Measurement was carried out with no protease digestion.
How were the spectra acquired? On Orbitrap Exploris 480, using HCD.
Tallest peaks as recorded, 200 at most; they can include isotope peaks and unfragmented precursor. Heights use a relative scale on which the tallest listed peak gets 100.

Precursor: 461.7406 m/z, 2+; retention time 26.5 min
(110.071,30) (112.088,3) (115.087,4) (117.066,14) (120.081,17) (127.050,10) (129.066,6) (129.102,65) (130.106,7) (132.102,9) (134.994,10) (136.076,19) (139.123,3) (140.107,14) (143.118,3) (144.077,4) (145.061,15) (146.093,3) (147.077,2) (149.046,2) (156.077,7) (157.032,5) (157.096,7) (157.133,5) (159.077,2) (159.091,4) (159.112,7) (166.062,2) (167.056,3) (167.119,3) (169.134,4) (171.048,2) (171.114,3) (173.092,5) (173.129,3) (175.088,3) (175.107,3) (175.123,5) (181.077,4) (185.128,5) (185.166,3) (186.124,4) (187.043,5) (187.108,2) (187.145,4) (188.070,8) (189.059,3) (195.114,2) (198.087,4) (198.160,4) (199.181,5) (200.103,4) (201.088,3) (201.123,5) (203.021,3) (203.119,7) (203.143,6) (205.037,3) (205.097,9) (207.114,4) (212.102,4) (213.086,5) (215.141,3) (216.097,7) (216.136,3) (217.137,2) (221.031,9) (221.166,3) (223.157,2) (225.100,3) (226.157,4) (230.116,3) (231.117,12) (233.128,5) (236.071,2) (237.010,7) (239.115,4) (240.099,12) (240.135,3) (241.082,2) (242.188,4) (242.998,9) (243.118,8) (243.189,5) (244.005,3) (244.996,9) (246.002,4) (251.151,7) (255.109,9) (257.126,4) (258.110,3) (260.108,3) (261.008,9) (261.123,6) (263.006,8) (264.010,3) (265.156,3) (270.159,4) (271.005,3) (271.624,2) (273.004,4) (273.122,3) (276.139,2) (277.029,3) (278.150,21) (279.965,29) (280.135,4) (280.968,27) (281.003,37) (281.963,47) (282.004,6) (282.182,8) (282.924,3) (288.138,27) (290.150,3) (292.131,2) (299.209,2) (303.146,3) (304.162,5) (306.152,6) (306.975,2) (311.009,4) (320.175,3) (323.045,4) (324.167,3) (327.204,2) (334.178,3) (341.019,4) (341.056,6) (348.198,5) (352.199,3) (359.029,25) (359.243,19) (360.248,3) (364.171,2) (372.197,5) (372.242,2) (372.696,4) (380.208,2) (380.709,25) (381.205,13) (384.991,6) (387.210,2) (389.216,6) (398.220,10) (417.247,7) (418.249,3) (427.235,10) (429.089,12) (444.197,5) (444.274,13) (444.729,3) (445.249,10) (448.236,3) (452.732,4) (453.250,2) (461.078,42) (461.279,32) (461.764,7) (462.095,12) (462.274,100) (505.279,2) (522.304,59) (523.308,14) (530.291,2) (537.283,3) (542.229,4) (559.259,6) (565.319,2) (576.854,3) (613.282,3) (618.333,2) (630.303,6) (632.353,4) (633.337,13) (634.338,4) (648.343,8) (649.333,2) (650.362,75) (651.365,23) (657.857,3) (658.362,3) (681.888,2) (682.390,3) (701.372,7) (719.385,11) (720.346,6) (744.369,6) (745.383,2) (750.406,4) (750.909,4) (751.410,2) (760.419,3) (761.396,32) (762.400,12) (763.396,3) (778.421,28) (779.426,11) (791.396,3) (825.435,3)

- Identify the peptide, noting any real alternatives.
  GSQQYRAL [99%]

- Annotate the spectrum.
  y(1) (132.10), y(3) (359.24), y(4) (522.30), y(5) (650.36), y(6) (778.42), b(2) (145.06), b(3) (273.12), b(6) (720.35), y(2)-H2O (185.13), y(4)-NH3 (505.28), y(5)-NH3 (633.34), y(6)-NH3 (761.40), y(6)-NH3++ (381.21), b(2)-H2O (127.05), b(3)-H2O (255.11), a(2) (117.07), precursor-H2O++ (452.73), immonium R-NH3 (112.09), immonium Y (136.08), y(3) M+1 (360.25), y(4) M+1 (523.31), y(5)-NH3 M+1 (634.34), y(5) M+1 (651.37), y(6)-NH3 M+1 (762.40), y(6) M+1 (779.43)

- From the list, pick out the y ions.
  y1, y3, y4, y5 and y6.

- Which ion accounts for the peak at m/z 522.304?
  m/z 522.304 is labelled y(4), which refers to the last 4 residues (YRAL), charge 1+.

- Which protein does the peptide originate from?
  Tubulin beta-3 chain (TUBB3, Q13509, Homo sapiens), residues 277 to 284; number of other genes with the same peptide: 9.

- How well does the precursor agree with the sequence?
  Expected m/z 461.7407; deviation -0.2 ppm.